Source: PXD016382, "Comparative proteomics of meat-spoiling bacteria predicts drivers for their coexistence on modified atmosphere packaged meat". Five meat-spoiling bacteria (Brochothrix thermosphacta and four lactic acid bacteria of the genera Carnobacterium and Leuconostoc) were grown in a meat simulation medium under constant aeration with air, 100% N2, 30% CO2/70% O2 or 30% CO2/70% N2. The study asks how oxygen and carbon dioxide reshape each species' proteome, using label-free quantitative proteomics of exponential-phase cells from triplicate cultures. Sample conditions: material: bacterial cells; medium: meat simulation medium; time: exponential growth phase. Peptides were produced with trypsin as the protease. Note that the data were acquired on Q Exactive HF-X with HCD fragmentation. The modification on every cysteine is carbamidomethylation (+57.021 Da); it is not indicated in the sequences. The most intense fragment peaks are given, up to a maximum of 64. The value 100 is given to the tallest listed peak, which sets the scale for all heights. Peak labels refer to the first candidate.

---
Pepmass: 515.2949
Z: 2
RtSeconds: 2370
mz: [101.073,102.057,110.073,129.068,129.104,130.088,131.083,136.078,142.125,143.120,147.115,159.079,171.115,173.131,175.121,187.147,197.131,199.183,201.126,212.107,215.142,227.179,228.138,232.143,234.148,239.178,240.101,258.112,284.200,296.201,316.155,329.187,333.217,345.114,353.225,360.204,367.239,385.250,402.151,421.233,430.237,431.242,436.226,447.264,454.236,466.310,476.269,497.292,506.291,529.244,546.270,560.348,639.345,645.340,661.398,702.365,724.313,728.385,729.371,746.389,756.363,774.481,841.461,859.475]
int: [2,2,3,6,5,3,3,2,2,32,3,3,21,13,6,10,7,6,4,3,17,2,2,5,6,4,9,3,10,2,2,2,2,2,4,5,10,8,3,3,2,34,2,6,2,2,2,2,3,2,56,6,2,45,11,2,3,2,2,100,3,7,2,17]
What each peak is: imm. Q 101.073 | a2 143.120 | b2 171.115 | internal-TV-CO 173.131 | y1 175.121 | internal-IT-CO 187.147 | internal-IT-H2O 197.131 | internal-LI-CO 199.183 | internal-TV 201.126 | internal-IT 215.142 | internal-LI 227.179 | y2 232.143 | b3 284.200 | internal-TVD 316.155 | y3 360.204 | b4-H2O 367.239 | b4 385.250 | y8-H2O²⁺ 421.233 | y8²⁺ 430.237 | y4 431.242 | b5-H2O 466.310 | precursor-H2O²⁺ 506.291 | y5-NH3 529.244 | y5 546.270 | y6 645.340 | y7-H2O 728.385 | y7 746.389 | y8-H2O 841.461 | y8 859.475
Sequence: GLITVDAQGR - 99%
Formula: C43H76N14O15 | Calculated monoisotopic mass: 1028.5615 Da | Precursor mass error: +13.4 ppm | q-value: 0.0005 | Observed mass: 1028.575 Da | Order taken from the database: G1-L2